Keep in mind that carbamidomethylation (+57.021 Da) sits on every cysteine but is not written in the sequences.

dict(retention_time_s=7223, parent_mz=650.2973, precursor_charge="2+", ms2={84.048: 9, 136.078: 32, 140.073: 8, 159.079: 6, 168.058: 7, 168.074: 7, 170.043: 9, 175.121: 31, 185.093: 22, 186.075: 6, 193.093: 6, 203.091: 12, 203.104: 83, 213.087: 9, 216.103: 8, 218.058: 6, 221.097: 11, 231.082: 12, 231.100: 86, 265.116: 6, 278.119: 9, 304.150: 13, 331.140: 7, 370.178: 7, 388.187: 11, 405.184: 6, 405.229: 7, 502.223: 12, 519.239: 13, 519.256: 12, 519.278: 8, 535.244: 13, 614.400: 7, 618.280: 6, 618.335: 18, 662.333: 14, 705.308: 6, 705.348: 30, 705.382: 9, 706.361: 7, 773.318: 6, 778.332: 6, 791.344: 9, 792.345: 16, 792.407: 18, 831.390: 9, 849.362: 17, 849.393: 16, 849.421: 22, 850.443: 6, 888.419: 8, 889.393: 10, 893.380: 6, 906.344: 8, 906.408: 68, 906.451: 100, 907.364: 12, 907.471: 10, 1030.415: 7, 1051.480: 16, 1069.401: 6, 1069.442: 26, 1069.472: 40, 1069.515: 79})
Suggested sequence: TEYGGSSVNTER
Certainty: almost certain
Calculated monoisotopic mass: 1298.5739 Da
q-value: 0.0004
Order not shown by the fragments: T1-E2, N9-T10
Explained peaks: 136.08 -> imm. Y; 175.12 -> y1; 203.10 -> a2; 213.09 -> b2-H2O; 231.10 -> b2; 304.15 -> y2; 388.19 -> y3-NH3; 502.22 -> y4-NH3; 519.26 -> y4; 535.24 -> y10++; 618.34 -> y5; 705.35 -> y6; 706.36 -> y6 isotope; 792.41 -> y7; 831.39 -> y8-H2O; 849.39 -> y8; 888.42 -> y9-H2O; 889.39 -> y9-NH3; 906.41 -> y9; 1051.48 -> y10-H2O; 1069.47 -> y10

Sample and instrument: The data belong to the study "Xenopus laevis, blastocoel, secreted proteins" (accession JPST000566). Taxonomy: Xenopus laevis. Proteins were digested with trypsin.